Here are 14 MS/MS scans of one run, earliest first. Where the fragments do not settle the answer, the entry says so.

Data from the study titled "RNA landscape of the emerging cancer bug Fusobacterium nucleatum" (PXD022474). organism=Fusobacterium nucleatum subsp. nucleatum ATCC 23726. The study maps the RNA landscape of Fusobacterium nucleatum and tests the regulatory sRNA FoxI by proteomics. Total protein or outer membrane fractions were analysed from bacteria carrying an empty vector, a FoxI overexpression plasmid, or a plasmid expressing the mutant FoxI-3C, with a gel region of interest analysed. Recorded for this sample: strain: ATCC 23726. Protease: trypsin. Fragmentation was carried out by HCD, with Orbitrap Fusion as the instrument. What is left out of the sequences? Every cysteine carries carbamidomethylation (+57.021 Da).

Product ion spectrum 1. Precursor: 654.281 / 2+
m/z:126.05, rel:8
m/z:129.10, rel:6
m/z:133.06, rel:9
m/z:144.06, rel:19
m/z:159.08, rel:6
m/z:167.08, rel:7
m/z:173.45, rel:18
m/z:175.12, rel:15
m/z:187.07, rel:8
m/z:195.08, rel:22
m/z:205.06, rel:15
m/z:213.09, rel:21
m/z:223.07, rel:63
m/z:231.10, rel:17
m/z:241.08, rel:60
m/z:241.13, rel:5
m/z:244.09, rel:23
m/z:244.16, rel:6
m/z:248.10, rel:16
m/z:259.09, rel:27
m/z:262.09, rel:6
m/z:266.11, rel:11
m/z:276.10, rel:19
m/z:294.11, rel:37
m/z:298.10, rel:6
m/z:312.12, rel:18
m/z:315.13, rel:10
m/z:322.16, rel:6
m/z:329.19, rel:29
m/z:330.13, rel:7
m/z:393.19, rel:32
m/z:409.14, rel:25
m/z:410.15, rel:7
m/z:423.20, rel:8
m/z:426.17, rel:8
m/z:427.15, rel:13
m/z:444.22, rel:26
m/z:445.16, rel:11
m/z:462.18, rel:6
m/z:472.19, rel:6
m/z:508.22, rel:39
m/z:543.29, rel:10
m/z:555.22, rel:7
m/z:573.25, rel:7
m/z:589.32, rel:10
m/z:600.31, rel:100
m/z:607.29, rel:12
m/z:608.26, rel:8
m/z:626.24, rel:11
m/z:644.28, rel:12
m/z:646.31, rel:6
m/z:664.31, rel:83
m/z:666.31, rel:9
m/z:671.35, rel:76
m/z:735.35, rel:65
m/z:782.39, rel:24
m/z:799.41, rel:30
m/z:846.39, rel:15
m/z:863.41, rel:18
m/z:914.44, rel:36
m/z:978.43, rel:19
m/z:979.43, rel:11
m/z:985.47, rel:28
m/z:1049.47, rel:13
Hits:
#1 (ac)-ESADQAGVDAM(ox)R (80%)
Identified fragments:
175.12  y1
322.16  y2
393.19  y3
508.22  y4
607.29  y5
664.31  y6
735.35  y7
863.41  y8
978.43  y9
1049.47  y10
259.09  b2
330.13  b3
445.16  b4
329.19  y3-CH4SO
543.29  y5-CH4SO
600.31  y6-CH4SO
671.35  y7-CH4SO
799.41  y8-CH4SO
846.39  y8-NH3
423.20  y8-H2O^2
914.44  y9-CH4SO
985.47  y10-CH4SO
241.08  b2-H2O
312.12  b3-H2O
427.15  b4-H2O
626.24  b6-H2O
144.06  a1
231.10  a2
315.13  ADQ internal

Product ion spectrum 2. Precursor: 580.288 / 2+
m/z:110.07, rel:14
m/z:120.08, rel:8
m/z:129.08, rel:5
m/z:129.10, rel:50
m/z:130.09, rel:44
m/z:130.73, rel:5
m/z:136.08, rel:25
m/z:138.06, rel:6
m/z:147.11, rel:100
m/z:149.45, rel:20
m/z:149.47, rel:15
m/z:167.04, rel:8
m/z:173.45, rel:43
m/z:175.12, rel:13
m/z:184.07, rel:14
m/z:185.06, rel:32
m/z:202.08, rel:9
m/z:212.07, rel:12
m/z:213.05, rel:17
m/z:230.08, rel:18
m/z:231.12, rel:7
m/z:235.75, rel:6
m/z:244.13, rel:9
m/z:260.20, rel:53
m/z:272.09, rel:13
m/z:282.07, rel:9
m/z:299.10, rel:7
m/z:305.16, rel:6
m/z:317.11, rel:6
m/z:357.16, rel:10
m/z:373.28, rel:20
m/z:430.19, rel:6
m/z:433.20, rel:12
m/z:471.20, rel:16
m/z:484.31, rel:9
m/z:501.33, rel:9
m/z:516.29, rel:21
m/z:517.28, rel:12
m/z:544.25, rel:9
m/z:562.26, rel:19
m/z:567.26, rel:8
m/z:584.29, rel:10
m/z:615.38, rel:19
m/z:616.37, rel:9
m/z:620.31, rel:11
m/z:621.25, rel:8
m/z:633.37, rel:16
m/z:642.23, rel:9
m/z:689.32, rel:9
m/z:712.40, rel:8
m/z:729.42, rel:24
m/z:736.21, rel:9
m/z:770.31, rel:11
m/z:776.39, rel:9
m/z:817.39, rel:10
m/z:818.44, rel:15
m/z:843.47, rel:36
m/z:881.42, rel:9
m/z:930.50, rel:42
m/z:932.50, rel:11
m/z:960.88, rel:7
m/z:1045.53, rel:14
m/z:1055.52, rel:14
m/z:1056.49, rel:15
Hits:
#1 NN(deam)SNNNQIIK (75%)
#2 N(deam)NSNNNQIIK (25%)
Positional isomers that this scan does not fully resolve.
Source protein: MORN repeat protein (HMPREF0397_0213, D5RAH8); Position in protein: 24-33; Taxon: Fusobacterium nucleatum
Identified fragments, assuming the first:
147.11  y1
260.20  y2
373.28  y3
501.33  y4
615.38  y5
729.42  y6
843.47  y7
930.50  y8
1045.53  y9
230.08  b2
317.11  b3
129.10  y1-H2O
130.09  y1-NH3
484.31  y4-NH3
712.40  y6-NH3
212.07  b2-H2O
213.05  b2-NH3
202.08  a2
471.20  NNNQ internal

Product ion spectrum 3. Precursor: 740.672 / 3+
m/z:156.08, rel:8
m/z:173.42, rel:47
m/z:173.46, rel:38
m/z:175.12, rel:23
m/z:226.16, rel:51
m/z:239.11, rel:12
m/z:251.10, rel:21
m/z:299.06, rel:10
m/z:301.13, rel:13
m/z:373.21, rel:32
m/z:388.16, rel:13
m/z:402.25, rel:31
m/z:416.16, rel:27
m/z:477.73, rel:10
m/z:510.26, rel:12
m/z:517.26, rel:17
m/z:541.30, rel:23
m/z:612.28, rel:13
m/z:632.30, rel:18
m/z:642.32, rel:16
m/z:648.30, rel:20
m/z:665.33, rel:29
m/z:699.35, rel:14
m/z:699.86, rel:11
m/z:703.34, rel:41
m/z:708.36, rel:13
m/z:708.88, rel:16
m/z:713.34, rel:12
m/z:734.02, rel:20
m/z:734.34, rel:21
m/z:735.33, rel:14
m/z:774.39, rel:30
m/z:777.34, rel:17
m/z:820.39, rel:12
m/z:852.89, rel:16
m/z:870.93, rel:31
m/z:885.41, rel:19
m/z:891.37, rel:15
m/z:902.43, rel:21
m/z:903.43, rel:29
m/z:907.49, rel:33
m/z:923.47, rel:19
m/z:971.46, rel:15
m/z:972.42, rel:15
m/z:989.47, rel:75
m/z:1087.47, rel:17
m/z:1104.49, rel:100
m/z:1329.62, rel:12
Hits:
#1 N(deam)YHTLM(ox)NPKDSQAADDQVR (50%)
#2 NYHTLM(ox)N(deam)PKDSQAADDQVR (45%)
Positional isomers that this scan does not fully resolve.
Source protein: Major outer membrane protein (HMPREF0397_1003, D5RCR8); Position in protein: 114-132; Taxon: Fusobacterium nucleatum
Identified fragments, assuming the first:
175.12  y1
402.25  y3
632.30  y5
703.34  y6
774.39  y7
902.43  y8
989.47  y9
1104.49  y10
1329.62  y12
665.33  y12^2
971.46  y17^2
416.16  b3
891.37  b7
885.41  y8-NH3
972.42  y9-NH3
1087.47  y10-NH3
713.34  y13-H2O^2
612.28  b5-H2O
251.10  a2
388.16  a3
226.16  PK internal
239.11  HT internal

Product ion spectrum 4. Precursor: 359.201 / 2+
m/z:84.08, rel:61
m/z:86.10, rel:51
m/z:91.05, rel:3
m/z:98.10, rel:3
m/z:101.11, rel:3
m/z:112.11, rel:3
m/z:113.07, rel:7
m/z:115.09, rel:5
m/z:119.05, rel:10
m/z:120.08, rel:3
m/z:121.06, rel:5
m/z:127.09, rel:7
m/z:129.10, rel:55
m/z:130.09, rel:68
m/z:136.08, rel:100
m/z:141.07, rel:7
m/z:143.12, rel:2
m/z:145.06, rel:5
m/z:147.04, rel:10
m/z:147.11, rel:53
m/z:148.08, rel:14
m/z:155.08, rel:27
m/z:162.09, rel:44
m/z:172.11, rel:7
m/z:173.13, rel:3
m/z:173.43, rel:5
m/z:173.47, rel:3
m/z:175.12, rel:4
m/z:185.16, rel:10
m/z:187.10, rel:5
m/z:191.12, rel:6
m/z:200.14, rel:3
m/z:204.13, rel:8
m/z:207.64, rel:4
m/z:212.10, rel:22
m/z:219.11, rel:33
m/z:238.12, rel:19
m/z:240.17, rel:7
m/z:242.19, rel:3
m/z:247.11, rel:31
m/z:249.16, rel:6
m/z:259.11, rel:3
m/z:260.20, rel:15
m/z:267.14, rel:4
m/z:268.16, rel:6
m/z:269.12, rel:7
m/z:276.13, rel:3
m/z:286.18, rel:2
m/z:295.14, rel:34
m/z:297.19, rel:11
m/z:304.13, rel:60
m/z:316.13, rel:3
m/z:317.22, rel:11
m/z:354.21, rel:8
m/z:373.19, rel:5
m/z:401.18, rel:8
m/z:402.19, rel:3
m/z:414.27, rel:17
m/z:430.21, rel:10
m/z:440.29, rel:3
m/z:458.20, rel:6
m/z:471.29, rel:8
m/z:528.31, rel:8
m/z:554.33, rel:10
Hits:
#1 (+26)-YGGPGLK (90%)
Modifications: an acetaldehyde adduct on the N-terminus; Theoretical neutral mass: 716.3857 Da; Source protein: Acyl-CoA dehydrogenase, C-terminal domain protein (acdA, D5REL3); Position in protein: 59-65; Taxon: Fusobacterium nucleatum
Identified fragments:
147.11  y1
260.20  y2
317.22  y3
414.27  y4
207.64  y4^2
471.29  y5
528.31  y6
247.11  b2
304.13  b3
401.18  b4
458.20  b5
129.10  y1-H2O
130.09  y1-NH3
242.19  y2-H2O
162.09  a1
219.11  a2
276.13  a3
373.19  a4
430.21  a5
127.09  GP-CO internal
155.08  GP internal
212.10  GGP internal
268.16  PGL internal
269.12  GGPG internal
84.08  immonium K-NH3
86.10  immonium L/I
101.11  immonium K
136.08  immonium Y

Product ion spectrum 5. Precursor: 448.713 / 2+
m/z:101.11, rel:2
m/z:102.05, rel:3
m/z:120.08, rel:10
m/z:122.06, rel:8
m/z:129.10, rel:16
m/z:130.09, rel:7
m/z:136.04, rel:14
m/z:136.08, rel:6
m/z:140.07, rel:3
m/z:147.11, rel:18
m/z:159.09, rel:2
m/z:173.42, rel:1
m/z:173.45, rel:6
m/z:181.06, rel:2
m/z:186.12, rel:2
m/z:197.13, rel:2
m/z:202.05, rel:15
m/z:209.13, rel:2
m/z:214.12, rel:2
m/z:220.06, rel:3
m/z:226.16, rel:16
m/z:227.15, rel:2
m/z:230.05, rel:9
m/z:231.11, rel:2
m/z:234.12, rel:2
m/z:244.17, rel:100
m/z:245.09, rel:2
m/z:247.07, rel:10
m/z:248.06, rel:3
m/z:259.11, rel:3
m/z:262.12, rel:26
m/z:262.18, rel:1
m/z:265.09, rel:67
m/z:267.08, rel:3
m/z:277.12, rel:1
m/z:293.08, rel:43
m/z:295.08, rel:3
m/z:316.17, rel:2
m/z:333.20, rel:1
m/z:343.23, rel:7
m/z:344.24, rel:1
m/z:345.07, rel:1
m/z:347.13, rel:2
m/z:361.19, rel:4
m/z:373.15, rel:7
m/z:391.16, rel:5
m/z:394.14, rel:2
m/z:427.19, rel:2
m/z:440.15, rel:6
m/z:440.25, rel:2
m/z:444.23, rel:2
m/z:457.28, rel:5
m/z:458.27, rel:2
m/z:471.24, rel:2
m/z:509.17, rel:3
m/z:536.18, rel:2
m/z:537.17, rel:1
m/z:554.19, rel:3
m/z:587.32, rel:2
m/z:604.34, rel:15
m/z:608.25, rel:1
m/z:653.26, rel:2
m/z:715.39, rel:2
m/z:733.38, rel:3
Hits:
#1 M(diox)EFNVPK (90%)
Modifications: dioxidation on M1; Formula: C39H61N9O13S; Theoretical neutral mass: 895.4110 Da; Source protein: Acyl-CoA dehydrogenase, C-terminal domain protein (bcd2, D5RDU9); Position in protein: 1-7; Taxon: Fusobacterium nucleatum
Identified fragments:
147.11  y1
244.17  y2
343.23  y3
457.28  y4
604.34  y5
293.08  b2
440.15  b3
554.19  b4
653.26  b5
129.10  y1-H2O
130.09  y1-NH3
226.16  y2-H2O
440.25  y4-NH3
587.32  y5-NH3
536.18  b4-H2O
136.04  a1
265.09  a2
186.12  NV-CO internal
197.13  VP internal
214.12  NV internal
234.12  FN-CO internal
259.11  EF-H2O internal
262.12  FN internal
277.12  EF internal
361.19  FNV internal
373.15  EFN-H2O internal
391.16  EFN internal
101.11  immonium K
102.05  immonium E
120.08  immonium F

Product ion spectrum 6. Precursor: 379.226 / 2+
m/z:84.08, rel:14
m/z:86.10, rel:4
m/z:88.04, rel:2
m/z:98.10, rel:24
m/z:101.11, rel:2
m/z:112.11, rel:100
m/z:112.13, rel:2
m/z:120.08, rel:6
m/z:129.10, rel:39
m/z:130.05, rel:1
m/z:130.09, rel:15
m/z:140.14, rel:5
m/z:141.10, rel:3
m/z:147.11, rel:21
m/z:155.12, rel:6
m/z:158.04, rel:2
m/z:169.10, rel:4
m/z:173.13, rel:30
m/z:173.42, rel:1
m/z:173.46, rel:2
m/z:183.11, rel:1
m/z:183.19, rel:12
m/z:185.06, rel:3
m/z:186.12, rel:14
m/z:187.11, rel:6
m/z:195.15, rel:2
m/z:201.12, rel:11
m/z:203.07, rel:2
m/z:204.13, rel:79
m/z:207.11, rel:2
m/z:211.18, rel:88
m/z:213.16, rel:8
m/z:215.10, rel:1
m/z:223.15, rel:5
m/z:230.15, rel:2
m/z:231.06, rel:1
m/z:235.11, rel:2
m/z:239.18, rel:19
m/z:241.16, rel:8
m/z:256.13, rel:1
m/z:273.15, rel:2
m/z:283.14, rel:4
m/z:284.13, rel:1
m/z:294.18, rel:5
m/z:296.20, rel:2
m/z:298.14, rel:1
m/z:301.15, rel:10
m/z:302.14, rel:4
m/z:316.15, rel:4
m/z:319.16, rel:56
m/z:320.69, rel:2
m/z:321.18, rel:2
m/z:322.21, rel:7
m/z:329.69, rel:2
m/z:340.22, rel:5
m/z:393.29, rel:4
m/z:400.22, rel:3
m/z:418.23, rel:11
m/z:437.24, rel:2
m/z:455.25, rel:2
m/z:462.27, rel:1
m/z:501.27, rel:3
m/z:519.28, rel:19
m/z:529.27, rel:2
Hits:
#1 (+26)-VLTVDGK (90%)
Modifications: an acetaldehyde adduct on the N-terminus; Theoretical neutral mass: 756.4382 Da; Source protein: Glyceraldehyde-3-phosphate dehydrogenase (gap, D5RAR0); Position in protein: 298-304; Taxon: Fusobacterium nucleatum
Identified fragments:
147.11  y1
204.13  y2
319.16  y3
418.23  y4
519.28  y5
239.18  b2
340.22  b3
129.10  y1-H2O
130.09  y1-NH3
186.12  y2-H2O
187.11  y2-NH3
301.15  y3-H2O
400.22  y4-H2O
501.27  y5-H2O
322.21  b3-H2O
98.10  a1
211.18  a2
173.13  TV-CO internal
183.11  TV-H2O internal
201.12  TV internal
215.10  VD internal
298.14  TVD-H2O internal
316.15  TVD internal
84.08  immonium K-NH3
86.10  immonium L/I
88.04  immonium D
101.11  immonium K

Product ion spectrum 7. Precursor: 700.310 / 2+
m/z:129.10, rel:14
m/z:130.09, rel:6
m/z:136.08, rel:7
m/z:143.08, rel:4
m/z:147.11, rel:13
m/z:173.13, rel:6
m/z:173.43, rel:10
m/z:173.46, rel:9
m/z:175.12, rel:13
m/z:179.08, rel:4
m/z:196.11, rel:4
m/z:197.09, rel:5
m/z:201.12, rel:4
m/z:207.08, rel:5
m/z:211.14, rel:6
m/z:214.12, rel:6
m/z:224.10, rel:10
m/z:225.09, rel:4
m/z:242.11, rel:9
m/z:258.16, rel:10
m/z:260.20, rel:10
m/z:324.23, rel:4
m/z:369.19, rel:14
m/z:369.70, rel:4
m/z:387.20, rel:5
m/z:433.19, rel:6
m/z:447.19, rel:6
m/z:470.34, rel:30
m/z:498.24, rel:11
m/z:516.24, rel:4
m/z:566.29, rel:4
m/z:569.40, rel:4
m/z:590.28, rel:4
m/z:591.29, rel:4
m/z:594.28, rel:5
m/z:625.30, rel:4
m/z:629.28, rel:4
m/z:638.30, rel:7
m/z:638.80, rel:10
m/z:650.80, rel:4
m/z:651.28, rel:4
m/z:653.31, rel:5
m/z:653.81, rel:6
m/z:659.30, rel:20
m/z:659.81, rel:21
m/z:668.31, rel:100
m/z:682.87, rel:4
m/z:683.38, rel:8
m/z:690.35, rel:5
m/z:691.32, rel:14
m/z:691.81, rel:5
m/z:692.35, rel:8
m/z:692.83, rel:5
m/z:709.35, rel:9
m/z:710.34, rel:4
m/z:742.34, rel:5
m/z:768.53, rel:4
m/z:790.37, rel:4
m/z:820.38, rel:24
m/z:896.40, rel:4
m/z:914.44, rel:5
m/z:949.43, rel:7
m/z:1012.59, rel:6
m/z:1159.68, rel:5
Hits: no confident match

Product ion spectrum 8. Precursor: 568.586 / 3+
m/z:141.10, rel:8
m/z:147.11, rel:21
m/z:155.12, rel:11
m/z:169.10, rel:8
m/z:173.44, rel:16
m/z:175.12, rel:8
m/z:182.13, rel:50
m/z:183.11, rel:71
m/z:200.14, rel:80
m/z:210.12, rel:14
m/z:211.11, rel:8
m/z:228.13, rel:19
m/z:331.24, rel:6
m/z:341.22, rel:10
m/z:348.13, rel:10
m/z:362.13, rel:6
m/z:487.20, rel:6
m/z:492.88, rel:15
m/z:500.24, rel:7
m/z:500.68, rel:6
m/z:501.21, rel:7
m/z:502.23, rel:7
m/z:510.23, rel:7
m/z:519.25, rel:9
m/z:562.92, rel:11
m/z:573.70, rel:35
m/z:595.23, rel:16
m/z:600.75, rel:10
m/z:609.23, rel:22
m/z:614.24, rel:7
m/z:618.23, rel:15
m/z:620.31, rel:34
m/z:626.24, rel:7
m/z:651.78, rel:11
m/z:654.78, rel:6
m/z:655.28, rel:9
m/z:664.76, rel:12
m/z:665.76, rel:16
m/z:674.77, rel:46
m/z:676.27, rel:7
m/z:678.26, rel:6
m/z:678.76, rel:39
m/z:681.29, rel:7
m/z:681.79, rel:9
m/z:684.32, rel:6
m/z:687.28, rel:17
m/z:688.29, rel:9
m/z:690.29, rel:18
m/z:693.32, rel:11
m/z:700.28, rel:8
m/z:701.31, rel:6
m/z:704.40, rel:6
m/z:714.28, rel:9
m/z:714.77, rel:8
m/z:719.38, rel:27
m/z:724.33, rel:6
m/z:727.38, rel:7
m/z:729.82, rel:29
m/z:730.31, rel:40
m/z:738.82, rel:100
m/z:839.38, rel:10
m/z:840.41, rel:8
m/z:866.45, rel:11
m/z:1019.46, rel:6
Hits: none found

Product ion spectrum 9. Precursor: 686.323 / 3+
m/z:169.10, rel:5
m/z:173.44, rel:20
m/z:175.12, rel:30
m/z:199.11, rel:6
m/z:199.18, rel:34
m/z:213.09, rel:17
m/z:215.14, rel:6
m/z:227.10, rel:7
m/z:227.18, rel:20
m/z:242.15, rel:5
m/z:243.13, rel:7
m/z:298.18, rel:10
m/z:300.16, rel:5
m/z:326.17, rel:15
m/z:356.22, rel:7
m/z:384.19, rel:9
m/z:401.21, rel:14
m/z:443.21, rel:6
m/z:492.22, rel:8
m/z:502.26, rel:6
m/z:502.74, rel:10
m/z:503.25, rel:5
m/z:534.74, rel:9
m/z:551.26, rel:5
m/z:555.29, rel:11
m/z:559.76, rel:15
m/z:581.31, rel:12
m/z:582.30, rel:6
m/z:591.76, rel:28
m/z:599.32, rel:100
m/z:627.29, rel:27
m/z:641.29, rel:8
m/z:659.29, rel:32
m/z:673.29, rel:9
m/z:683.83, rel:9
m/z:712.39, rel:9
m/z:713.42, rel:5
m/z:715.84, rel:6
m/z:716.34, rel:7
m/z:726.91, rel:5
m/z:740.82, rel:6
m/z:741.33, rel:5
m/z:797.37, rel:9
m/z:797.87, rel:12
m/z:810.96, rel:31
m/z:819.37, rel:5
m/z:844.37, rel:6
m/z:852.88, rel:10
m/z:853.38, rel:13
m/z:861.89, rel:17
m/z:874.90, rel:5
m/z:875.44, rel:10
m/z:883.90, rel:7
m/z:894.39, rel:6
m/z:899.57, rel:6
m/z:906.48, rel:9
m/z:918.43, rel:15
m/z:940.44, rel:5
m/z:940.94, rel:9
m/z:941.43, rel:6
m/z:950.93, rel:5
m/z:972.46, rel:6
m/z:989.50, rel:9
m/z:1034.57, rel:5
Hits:
#1 ILELM(ox)EAVDNYIPTPER + a calcium ion in place of two protons (+37.947 Da) (site open) (90%)
Source protein: Elongation factor Tu (tuf, Q8R603); Position in protein: 189-205; Taxon: Fusobacterium nucleatum
Identified fragments:
175.12  y1
401.21  y3
502.26  y4
599.32  y5
300.16  y5^2
712.39  y6
989.50  y8
227.18  b2
356.22  b3
384.19  y3-NH3
581.31  y5-H2O
972.46  y8-NH3
199.18  a2

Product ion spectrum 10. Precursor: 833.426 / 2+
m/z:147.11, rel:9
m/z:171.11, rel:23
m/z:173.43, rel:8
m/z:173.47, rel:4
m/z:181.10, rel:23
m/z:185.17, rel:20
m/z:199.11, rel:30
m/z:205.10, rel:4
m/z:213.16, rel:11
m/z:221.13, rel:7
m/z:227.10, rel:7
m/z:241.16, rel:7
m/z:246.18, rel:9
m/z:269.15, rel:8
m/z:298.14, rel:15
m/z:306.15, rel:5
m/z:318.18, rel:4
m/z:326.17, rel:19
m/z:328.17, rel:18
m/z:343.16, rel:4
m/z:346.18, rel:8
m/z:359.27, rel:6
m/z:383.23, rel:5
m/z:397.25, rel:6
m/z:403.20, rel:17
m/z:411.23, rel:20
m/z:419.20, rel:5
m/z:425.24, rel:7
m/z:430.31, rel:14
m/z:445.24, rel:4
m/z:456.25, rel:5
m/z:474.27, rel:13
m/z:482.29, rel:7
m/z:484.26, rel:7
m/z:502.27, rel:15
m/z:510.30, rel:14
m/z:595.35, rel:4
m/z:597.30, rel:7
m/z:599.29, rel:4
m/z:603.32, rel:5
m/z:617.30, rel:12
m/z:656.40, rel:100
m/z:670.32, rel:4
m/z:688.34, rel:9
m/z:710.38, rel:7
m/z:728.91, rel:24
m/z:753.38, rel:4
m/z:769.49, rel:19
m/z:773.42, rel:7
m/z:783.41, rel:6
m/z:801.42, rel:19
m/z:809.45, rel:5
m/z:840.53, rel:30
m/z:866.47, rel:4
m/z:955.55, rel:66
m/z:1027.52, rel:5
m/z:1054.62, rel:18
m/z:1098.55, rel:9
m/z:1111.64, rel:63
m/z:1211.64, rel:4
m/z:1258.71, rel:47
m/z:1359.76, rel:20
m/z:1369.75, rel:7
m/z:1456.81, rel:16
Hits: no reliable match

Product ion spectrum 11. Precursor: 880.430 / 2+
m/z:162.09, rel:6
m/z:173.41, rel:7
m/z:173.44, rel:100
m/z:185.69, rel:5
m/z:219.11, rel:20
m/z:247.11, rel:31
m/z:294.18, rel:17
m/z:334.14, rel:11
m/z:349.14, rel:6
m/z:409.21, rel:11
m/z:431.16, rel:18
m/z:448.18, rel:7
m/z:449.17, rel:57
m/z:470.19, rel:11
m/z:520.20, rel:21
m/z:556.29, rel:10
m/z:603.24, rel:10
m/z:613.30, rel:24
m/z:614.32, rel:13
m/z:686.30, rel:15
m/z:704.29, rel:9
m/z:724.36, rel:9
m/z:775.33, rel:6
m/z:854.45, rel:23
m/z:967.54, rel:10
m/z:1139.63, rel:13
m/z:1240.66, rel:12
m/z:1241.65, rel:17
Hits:
#1 (+26)-YGSDATTAILQGFDFK (90%)
Modifications: an acetaldehyde adduct on the N-terminus; Theoretical neutral mass: 1758.8465 Da; Source protein: M42 glutamyl aminopeptidase (yhfE, D5RA41); Position in protein: 296-311; Taxon: Fusobacterium nucleatum
Identified fragments:
294.18  y2
409.21  y3
556.29  y4
613.30  y5
854.45  y7
967.54  y8
1139.63  y10
1240.66  y11
247.11  b2
334.14  b3
449.17  b4
520.20  b5
431.16  b4-H2O
603.24  b6-H2O
704.29  b7-H2O
775.33  b8-H2O
162.09  a1
219.11  a2

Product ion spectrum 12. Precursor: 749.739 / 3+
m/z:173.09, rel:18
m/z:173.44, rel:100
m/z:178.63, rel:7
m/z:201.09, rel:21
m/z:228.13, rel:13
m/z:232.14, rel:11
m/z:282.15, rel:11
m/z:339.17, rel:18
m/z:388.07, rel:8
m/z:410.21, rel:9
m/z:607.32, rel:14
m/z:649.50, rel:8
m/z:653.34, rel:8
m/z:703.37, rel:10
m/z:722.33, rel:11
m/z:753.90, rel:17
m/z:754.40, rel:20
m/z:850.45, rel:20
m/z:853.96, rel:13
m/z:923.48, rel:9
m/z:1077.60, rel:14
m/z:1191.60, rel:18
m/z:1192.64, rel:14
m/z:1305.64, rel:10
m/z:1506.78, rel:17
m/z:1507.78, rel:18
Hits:
#1 EAVGAITVTTLNNIKDFVEGR (90%)
Modifications: none; Formula: C98H163N27O33; Theoretical neutral mass: 2246.1907 Da; Source protein: 2-hydroxyacid dehydrogenase (FN0511, Q8RG11); Position in protein: 305-325; Taxon: Fusobacterium nucleatum
Identified fragments:
232.14  y2
607.32  y5
850.45  y7
703.37  y12^2
1506.78  y13
753.90  y13^2
853.96  y15^2
201.09  b2
282.15  b3-H2O
339.17  b4-H2O
410.21  b5-H2O
173.09  a2
228.13  LN internal
754.40  y13^2 13C
1507.78  y13 13C

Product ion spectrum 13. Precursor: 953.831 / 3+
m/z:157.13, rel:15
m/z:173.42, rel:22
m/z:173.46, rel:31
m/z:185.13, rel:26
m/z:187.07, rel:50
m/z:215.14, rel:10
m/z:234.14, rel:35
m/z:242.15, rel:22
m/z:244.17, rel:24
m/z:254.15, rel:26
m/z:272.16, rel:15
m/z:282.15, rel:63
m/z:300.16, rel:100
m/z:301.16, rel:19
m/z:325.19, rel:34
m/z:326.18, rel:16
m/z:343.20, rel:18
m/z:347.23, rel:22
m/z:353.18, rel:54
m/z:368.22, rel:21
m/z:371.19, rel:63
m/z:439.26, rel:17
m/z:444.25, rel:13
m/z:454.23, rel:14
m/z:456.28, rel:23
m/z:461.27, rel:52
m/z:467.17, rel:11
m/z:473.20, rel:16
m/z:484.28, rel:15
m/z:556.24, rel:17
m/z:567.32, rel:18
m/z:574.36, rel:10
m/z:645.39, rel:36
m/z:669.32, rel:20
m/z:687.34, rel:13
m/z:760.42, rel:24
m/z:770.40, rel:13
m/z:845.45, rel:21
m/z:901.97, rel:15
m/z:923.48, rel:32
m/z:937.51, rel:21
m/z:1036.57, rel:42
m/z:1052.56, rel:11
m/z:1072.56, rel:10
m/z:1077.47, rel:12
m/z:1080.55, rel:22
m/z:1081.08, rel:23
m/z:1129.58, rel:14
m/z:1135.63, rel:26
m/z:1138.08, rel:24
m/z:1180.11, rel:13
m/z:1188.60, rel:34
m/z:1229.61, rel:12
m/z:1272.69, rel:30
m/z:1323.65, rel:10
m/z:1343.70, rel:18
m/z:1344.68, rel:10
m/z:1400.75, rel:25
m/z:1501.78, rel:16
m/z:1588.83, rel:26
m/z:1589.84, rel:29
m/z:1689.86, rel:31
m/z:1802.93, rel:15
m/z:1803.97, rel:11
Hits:
#1 EGLALTN(deam)GTQALTSTGAHVLYDAINLSK (90%)
#2 EGLALTNGTQ(deam)ALTSTGAHVLYDAINLSK (10%)
Positional isomers that this scan does not fully resolve.
Modifications: deamidation on N7; Formula: C124H203N33O44; Theoretical neutral mass: 2858.4662 Da; Source protein: Histidine ammonia-lyase 1 (hutH1, Q8RFC2); Position in protein: 195-222; Taxon: Fusobacterium nucleatum
Identified fragments, assuming the first:
234.14  y2
347.23  y3
461.27  y4
574.36  y5
645.39  y6
760.42  y7
923.48  y8
1036.57  y9
1135.63  y10
1272.69  y11
1400.75  y13
1501.78  y14
1588.83  y15
1689.86  y16
845.45  y16^2
1802.93  y17
901.97  y17^2
937.51  y18^2
1080.55  y21^2
1138.08  y22^2
1188.60  y23^2
187.07  b2
300.16  b3
371.19  b4
484.28  b5
444.25  y4-NH3
1129.58  y22-NH3^2
1180.11  y23-NH3^2
282.15  b3-H2O
353.18  b4-H2O
567.32  b6-H2O
272.16  a3
343.20  a4
456.28  a5
157.13  LA-CO internal
185.13  LA internal
215.14  LT internal
242.15  GLA internal
1589.84  y15 13C

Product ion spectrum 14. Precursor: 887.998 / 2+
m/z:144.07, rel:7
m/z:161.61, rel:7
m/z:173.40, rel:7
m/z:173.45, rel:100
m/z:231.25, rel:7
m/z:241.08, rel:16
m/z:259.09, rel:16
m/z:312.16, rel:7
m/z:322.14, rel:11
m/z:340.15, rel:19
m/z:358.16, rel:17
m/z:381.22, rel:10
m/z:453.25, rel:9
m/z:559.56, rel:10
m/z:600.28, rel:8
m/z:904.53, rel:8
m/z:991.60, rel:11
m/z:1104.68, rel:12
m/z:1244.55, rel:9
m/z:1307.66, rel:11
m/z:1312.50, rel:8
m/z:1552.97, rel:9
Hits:
#1 (ac)-ESVLEAIELALLAAYK (40%)
Identified fragments:
381.22  y3
1104.68  y10
259.09  b2
358.16  b3
600.28  b5
241.08  b2-H2O
340.15  b3-H2O
144.07  a1